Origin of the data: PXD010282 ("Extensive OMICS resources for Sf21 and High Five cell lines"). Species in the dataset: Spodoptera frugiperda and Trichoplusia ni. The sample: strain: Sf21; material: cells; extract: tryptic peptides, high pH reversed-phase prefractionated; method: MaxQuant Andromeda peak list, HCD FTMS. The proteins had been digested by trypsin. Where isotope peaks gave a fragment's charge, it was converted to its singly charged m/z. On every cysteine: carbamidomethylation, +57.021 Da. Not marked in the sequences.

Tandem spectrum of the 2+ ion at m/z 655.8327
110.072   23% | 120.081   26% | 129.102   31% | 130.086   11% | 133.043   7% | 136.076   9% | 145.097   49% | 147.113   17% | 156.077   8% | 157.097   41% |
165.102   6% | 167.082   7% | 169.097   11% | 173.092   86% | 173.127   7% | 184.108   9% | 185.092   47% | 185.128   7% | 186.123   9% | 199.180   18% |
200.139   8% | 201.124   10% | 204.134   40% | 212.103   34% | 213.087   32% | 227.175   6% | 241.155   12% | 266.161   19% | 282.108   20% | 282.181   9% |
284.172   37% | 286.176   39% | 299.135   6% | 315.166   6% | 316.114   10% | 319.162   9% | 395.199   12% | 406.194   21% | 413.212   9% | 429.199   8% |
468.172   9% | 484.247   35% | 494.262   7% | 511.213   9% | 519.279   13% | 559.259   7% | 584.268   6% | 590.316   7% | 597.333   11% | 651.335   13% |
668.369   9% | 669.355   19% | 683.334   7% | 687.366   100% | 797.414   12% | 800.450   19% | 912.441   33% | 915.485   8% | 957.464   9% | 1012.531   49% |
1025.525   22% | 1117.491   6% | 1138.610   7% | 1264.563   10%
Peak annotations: 147.113 [y1 +K], 204.134 [y2 +G], 319.162 [y3 +D], 406.194 [y4 +S], 519.279 [y5 +L], 590.316 [y6 +A], 687.366 [y7 +P], 800.450 [y8 +I], 915.485 [y9 +D], 1012.531 [y10 +P], 185.092 [b2 +SP], 299.135 [b3 +N], 511.213 [b5 +PD], 129.102 [y1-H2O], 130.086 [y1-NH3], 186.123 [y2-H2O], 669.355 [y7-H2O], 167.082 [b2-H2O], 282.108 [b3-NH3], 157.097 [a2], 282.181 [int(IPA)], 494.262 [int(PDIPA)]
Best candidate: SPNPDIPALSDGK
How sure: almost certain, 99%
Next best: none in contention
Elemental formula: C56H91N15O21
Calculated monoisotopic mass: 1309.6514 Da
Precursor error: -0.4 ppm
Bond coverage: 11 of 12
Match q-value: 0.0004
Observed mass: 1309.651 Da